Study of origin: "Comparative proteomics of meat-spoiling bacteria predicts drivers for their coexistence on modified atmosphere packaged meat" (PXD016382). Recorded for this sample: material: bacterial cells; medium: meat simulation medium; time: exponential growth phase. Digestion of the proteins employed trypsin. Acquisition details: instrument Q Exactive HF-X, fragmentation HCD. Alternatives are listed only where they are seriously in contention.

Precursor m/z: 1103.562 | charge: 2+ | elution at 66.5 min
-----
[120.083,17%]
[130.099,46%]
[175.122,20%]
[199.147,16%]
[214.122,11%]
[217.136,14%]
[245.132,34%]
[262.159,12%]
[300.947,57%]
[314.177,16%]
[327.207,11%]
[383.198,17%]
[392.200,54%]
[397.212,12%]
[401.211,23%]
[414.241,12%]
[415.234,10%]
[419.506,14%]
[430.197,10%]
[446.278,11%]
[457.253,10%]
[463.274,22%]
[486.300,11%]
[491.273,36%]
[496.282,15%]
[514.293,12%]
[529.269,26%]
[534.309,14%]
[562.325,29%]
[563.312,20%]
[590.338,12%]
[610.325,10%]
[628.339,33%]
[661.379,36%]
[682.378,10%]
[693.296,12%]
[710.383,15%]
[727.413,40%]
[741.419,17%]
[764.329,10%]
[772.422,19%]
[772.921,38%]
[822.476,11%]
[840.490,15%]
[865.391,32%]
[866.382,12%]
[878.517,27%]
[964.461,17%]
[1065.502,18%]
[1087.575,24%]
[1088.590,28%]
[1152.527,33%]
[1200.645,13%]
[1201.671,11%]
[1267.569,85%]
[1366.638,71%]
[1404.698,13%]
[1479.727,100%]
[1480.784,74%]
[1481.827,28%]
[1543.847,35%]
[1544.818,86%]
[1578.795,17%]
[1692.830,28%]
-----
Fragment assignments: 175.122 = y1+, 199.147 = b2+, 314.177 = b3+, 327.207 = internal INV, 383.198 = b4-H2O+, 401.211 = b4+, 414.241 = internal SINV, 430.197 = internal DSIN, 486.300 = a5+, 496.282 = b5-H2O+, 514.293 = b5+, 610.325 = b6-H2O+, 628.339 = b6+, 693.296 = y5+, 710.383 = b7-NH3+, 727.413 = b7+, 764.329 = y6+, 822.476 = b8-H2O+, 840.490 = b8+, 865.391 = y7+, 964.461 = y8+, 1065.502 = y9+, 1152.527 = y10+, 1267.569 = y11+, 1366.638 = y12+, 1479.727 = y13+, 1578.795 = y14+, 1692.830 = y15+
Possible sequences:
1) VVDSINVLVDSTVTAMEEER, near certain, 99%
PTMs: none | Elemental formula: C92H156N24O36S | Explained intensity: 43% | Protein match: histidine kinase (RAK27_15075, A0AAW9JXG8) | Neutral mass: 2205.109 Da | Stretches of unproven order: M16-E19